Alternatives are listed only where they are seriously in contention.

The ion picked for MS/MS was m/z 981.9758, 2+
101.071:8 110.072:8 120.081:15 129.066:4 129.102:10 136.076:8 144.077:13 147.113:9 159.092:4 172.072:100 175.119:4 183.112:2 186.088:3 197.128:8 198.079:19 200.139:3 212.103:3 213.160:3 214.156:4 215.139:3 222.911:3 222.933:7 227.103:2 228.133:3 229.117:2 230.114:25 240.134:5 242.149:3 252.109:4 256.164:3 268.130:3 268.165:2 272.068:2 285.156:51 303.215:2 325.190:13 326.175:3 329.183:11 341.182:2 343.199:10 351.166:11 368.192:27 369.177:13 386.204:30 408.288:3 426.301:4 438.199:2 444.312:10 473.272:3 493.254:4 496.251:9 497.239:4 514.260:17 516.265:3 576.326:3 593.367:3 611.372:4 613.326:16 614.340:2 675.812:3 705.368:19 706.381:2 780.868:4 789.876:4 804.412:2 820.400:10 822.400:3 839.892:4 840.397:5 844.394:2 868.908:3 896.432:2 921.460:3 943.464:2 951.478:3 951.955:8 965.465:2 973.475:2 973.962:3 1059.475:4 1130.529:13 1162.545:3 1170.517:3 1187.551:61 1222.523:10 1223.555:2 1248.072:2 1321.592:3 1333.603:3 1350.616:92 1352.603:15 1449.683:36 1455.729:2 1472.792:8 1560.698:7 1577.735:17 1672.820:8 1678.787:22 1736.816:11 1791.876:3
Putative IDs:
* (+43.01)-QITQVYGFYDEC(+57.02)LRK (0.99)
Modifications: carbamylation on the N-terminus and carbamidomethylation on C12 | Calculated mass: 1961.9305 Da | Share of listed intensity explained: 75% | Order not shown by the fragments: F8-Y9, C12-L13
Ion assignments:
147.113  y1
303.215  y2
576.326  y4
705.368  y5
820.400  y6
1130.529  y8
1187.551  y9
1350.616  y10
675.812  y10++
1449.683  y11
1577.735  y12
1678.787  y13
839.892  y13++
1791.876  y14
896.432  y14++
172.072  b1
285.156  b2
386.204  b3
514.260  b4
613.326  b5
129.102  y1-H2O
965.465  y7-H2O
1170.517  y9-NH3
1333.603  y10-NH3
1560.698  y12-NH3
780.868  y12-NH3++
268.130  b2-NH3
368.192  b3-H2O
369.177  b3-NH3
496.251  b4-H2O
497.239  b4-NH3
144.077  a1
973.475  prec-NH3++
197.128  internal IT-H2O
200.139  internal QV-CO
212.103  internal TQ-H2O
215.139  internal IT
228.133  internal QV
230.114  internal TQ
325.190  internal ITQ-H2O
329.183  internal TQV
343.199  internal ITQ
101.071  Imm-Q
120.081  Imm-F
136.076  Imm-Y
840.397  y13++ isotope

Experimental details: Source organism: Homo sapiens. Sample details: material: liver tissue; method: LC-MS/MS, Q Exactive HF. The digest was prepared with trypsin. Fragment ions were generated by HCD.